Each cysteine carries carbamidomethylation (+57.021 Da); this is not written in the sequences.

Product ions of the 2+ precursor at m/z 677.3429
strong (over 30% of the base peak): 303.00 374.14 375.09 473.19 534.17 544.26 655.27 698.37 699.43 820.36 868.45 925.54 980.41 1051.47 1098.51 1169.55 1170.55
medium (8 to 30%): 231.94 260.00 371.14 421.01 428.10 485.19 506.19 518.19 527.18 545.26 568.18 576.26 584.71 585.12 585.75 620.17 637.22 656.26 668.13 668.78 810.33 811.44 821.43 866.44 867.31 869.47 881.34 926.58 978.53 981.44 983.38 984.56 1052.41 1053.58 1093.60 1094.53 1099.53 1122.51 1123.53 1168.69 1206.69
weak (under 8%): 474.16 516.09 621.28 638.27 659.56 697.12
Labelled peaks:
- 231.94: y_2
- 303.00: y_3
- 371.14: b_4
- 374.14: y_4
- 473.19: y_5
- 474.16: y_5 M+1
- 506.19: a_5
- 516.09: b_5-H2O
- 527.18: y_6-NH3
- 534.17: b_5
- 544.26: y_6
- 545.26: y_6 M+1
- 668.13: p-H2O(2+)
- 810.33: b_7
- 811.44: b_7 M+1
- 820.36: y_8
- 821.43: y_8 M+1
- 881.34: b_8
- 980.41: b_9
- 981.44: b_9 M+1
- 983.38: y_9
- 984.56: y_9 M+1
- 1051.47: b_10
- 1052.41: b_10 M+1
- 1098.51: y_10
- 1099.53: y_10 M+1
- 1122.51: b_11
- 1123.53: b_11 M+1
- 1169.55: y_11
- 1170.55: y_11 M+1
Peptide: AIADYFEAVAAGR
ID confidence: very high
Molecular formula: C61H92N16O19; Share of listed intensity explained: 58%; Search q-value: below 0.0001; Precursor neutral mass: 1352.671 Da

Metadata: This one is from Rhizobium cf. leguminosarum. Experimental condition: material: whole cell lysate; treatment: sulfoquinovose. The proteins had been digested by trypsin. Spectra were recorded on LTQ Orbitrap Elite using CID fragmentation. MS2 resolution: low (0.5 m/z tolerance).